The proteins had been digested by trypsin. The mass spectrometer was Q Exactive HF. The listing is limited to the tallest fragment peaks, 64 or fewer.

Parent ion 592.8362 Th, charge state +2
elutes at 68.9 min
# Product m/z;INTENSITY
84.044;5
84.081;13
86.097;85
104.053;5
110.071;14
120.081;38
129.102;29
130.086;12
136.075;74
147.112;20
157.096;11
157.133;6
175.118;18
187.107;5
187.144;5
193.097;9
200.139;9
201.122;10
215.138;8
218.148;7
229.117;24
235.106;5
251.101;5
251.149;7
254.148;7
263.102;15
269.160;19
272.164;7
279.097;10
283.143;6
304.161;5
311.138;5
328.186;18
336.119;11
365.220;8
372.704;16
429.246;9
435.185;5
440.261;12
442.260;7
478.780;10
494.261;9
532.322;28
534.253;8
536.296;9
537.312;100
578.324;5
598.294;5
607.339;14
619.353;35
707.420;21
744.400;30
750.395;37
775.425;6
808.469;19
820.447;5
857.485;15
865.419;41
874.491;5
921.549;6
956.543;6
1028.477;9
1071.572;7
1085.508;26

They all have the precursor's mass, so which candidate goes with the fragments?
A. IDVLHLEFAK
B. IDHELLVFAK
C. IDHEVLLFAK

Best fit: A

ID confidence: very strong
Peak assignments:
147.112,y1
218.148,y2
365.220,y3
494.261,y4
607.339,y5
744.400,y6
372.704,y6 2+
857.485,y7
429.246,y7 2+
956.543,y8
478.780,y8 2+
1071.572,y9
536.296,y9 2+
229.117,b2
328.186,b3
578.324,b5
820.447,b7
129.102,y1-H2O
130.086,y1-NH3
200.139,y2-H2O
201.122,a2
84.044,Imm-E-H2O
84.081,Imm-K-NH3
86.097,Imm-L/I
110.071,Imm-H
120.081,Imm-F
Apparently also in the isolation window: VGYDMSPFIR/2 at m/z 592.79, with b2 157.096, y1 175.118, b4 435.185, y4 532.322, y5 619.353, y6 750.395, y7 865.419, y8 1028.477, y9 1085.508